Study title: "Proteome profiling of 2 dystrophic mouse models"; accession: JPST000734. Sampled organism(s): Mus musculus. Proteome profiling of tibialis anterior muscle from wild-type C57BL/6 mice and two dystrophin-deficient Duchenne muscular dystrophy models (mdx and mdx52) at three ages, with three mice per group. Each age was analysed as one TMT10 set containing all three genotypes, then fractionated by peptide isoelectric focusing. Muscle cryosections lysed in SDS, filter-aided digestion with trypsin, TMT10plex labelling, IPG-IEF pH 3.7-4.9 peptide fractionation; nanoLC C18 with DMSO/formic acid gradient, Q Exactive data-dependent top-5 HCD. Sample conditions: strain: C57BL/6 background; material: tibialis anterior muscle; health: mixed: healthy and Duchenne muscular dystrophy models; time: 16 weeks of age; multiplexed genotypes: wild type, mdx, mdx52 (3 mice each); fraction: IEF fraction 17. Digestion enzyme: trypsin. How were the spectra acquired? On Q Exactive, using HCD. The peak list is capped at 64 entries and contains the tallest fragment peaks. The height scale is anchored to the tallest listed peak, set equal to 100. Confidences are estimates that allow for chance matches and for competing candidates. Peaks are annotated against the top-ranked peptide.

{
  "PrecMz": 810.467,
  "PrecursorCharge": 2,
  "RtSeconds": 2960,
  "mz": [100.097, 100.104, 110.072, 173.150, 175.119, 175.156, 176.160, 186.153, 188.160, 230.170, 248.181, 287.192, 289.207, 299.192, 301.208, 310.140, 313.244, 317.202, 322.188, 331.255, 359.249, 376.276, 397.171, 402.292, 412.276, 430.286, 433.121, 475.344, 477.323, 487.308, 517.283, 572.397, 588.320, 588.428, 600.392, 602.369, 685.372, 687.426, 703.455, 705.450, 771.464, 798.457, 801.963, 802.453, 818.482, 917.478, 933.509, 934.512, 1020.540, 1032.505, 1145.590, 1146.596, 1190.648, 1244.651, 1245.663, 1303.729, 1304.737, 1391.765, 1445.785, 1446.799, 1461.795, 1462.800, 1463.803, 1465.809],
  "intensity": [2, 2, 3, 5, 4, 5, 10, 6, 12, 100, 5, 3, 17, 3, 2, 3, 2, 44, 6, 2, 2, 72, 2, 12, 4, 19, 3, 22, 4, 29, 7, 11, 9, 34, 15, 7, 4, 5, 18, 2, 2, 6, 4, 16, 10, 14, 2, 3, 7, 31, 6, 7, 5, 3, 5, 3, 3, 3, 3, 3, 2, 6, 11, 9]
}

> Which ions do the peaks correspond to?
230.170 tag ion
289.207 a1
317.202 b1
359.249 y1-NH3
376.276 y1
402.292 a2
412.276 b2-H2O
430.286 b2
433.121 int(SDDD)
475.344 y2
487.308 b3
572.397 a4
588.428 y3
600.392 b4
687.426 b5
703.455 y4
802.453 b6
818.482 y5
917.478 b7
933.509 y6
1020.540 y7
1032.505 b8
1145.590 b9
1146.596 b9 M+1
1190.648 y9
1244.651 b10
1245.663 b10 M+1
1303.729 y10
1304.737 y10 M+1

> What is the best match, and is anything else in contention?
- (tmt)-SLGLSDDDIVK(tmt) | 99%

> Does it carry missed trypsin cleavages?
No.

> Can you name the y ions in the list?
y1, y2, y3, y4, y5, y6, y7, y9 and y10.

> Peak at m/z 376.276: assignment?
m/z 376.276 represents y1, namely the last residue (K), charge 1+.

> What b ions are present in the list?
b1, b2, b3, b4, b5, b6, b7, b8, b9 and b10.